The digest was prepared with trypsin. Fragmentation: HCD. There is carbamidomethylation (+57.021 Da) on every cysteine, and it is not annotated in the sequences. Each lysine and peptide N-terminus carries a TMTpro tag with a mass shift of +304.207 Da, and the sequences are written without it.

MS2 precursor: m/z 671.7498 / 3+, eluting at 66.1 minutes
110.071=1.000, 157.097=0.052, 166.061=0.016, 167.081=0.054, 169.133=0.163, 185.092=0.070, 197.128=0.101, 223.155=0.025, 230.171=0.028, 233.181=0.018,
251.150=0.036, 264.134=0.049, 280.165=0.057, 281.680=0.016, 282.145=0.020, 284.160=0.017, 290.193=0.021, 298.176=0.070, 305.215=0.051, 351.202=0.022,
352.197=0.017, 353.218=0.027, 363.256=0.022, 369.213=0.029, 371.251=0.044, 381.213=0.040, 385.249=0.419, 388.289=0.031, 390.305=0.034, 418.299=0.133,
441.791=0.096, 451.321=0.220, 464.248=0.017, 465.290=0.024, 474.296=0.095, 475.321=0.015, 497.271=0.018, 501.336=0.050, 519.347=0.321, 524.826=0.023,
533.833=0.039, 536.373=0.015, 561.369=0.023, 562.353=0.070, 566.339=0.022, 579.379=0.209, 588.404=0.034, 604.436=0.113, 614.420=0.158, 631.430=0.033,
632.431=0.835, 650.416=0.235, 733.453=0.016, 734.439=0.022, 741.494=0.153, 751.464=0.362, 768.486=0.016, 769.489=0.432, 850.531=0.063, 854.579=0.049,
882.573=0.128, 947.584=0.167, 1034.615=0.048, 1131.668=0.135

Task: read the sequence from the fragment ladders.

The precursor at m/z 671.7498, charge 3+, has a neutral mass of 2012.228 Da.

y series from the C-terminal end, starting value H2O + H+ (19.018):
y1 451.321: +432.303 = K(+304.21)
y2 579.379: +128.058 = Q
y3 650.416: +71.037 = A
y4 751.464: +101.048 = T
y5 850.531: +99.067 = V
y6 947.584: +97.053 = P
y7 1034.615: +87.031 = S
y8 1131.668: +97.053 = P
Subtracting the last y ion from MH+: 881.57 = a stretch of undetermined residues

b fragments, read from the N-terminus, starting with one proton (1.007):
b1 418.299: +417.292 = L/I with the terminal +304.21
b2 519.347: +101.048 = T
b3 632.431: +113.084 = L/I
b4 769.489: +137.058 = H
b5 882.573: +113.084 = L/I

The spectrum is assigned to ITIHLPSPVTAQK, calculated mass 2012.228 Da. Note that the steps do not separate L from I.

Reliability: high, 99%
Fragment assignments:
110.07: imm H
157.10: int. PS-CO
167.08: int. PS-H2O
169.13: int. PV-CO
185.09: int. PS
197.13: int. PV
223.16: int. IH-CO
251.15: int. IH
264.13: int. PSP-H2O
280.17: int. LPS-H2O
281.68: y2-NH3++
282.15: int. PSP
284.16: int. SPV
290.19: y2++
298.18: int. LPS
305.22: cleaved tag
352.20: int. TIH
369.21: int. PVTA
381.21: int. PSPV
385.25: b4++
390.31: a1
418.30: b1
441.79: b5++
451.32: y1
465.29: y6-H2O++
474.30: y6++
497.27: int. PVTAQ
501.34: b2-H2O
519.35: b2
524.83: b7-H2O++
533.83: b7++
561.37: y2-H2O
562.35: y2-NH3
566.34: y8++
579.38: y2
604.44: a3
614.42: b3-H2O
632.43: b3
650.42: y3
733.45: y4-H2O
734.44: y4-NH3
741.49: a4
751.46: y4
769.49: b4
850.53: y5
854.58: a5
882.57: b5
947.58: y6
1034.62: y7
1131.67: y8